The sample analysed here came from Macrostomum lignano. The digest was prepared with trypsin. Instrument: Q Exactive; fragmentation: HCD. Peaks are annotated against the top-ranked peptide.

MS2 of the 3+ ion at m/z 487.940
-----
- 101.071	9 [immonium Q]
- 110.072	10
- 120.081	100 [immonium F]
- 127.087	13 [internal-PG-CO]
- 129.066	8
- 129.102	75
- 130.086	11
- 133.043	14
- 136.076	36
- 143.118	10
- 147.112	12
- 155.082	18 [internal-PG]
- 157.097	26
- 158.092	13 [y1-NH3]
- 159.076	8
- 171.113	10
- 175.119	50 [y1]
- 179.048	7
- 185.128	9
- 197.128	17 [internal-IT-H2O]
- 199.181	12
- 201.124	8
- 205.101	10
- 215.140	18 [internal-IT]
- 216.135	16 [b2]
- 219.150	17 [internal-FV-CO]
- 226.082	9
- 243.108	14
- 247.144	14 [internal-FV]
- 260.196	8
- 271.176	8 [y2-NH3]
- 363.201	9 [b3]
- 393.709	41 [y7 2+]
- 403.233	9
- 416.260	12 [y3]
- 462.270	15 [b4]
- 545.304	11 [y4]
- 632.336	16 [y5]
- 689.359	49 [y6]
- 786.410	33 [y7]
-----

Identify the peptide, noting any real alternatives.
SKFVITPGSEQIR (99%)

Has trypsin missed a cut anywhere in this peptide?
1, on the C-terminal side of K2.